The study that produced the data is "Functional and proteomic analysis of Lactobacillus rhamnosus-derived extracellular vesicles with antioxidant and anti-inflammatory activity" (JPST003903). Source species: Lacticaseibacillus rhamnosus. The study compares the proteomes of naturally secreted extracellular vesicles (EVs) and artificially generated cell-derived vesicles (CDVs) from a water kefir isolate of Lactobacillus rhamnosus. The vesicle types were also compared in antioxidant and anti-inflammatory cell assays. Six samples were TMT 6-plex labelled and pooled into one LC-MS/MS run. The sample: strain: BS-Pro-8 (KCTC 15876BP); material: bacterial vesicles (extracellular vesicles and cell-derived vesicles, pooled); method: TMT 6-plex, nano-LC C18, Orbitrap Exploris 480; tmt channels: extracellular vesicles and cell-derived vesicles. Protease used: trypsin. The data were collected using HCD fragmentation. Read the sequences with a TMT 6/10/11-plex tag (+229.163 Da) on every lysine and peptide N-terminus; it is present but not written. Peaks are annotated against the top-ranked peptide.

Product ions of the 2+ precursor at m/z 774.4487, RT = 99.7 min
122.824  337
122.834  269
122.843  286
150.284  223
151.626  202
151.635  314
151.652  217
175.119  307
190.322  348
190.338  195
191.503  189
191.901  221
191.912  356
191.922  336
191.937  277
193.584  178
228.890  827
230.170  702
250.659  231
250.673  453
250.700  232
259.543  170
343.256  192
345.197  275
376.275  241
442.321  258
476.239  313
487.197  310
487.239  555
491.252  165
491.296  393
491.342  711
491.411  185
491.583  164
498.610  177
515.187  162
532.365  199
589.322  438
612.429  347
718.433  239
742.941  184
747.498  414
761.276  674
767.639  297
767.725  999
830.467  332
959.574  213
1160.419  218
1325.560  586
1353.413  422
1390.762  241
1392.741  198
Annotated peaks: y1 376.275; y3 532.365; y5 718.433; y7 959.574; b1 345.197; b2 476.239; b3 589.322; b5 830.467; intact tag 230.170
Peptide candidates:
1. DMILQGEVGK | good
PTMs: only the fixed ones | Calculated monoisotopic mass: 1546.8795 Da | Matched intensity: 17% | Cleavages seen: 6 of 9 | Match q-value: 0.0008 | Source protein: LPXTG cell wall anchor domain-containing protein (E6L36_03115, A0A508Z1W1) | Location: 96-105 | Precursor neutral mass: 1546.883 Da